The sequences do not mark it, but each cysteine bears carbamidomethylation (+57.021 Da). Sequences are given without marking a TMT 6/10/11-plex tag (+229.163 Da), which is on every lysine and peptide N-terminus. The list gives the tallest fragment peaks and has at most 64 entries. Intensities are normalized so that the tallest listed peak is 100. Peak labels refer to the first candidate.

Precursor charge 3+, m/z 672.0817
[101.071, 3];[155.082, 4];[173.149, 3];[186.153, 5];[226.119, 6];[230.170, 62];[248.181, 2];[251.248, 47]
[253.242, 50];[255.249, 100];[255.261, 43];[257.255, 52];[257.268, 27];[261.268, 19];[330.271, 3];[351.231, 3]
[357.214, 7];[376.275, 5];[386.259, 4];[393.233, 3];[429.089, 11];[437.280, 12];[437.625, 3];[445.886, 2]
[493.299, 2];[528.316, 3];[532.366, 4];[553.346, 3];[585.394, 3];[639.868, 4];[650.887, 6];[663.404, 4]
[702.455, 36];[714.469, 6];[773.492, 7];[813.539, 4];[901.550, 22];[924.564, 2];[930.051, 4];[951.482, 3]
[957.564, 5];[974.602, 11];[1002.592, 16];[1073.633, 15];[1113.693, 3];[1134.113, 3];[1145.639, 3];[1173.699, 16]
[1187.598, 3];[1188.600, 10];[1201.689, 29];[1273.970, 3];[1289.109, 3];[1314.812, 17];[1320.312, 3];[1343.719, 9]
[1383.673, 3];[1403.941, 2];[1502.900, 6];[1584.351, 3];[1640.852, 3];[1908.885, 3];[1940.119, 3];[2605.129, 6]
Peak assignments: imm(Q) 101.07; internal-PGA 226.12; whole tag 230.17; y4 357.21; b6-H2O++ 528.32; internal-QVK 585.39; b8++ 650.89; b2 702.46; y5 714.47; b3 773.49; y6 813.54; b4 901.55; y7-NH3 924.56; a5 974.60; b5 1002.59; b6 1073.63; y9 1113.69; a7 1173.70; b7 1201.69
Plausible peptides:
  KDAQTAQVKPGAL (prob. 99%)
Mods: only the fixed ones | Molecular formula: C81[13C]12H159N20[15N]3O25 | Calculated mass: 2013.2191 Da | Precursor error: +2.1 ppm | Explained intensity: 34% | Backbone bonds with an ion: 8 of 12 | Measured neutral mass: 2013.223 Da | Peptide ends: one end was not made by the enzyme | Order not shown by the fragments: K1-D2, P10-L13

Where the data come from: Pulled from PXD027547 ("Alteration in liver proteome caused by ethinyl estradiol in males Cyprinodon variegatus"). Sample origin: Cyprinodon variegatus. Experimental condition: run type: fraction series; material: liver; sex: male; TMT mix: 5 ethinyl estradiol 100 ng/L pools and 5 solvent control (DMSO) pools; time: 7 days exposure. Peptides were generated by digestion with trypsin. The mass spectrometer was LTQ Orbitrap Elite.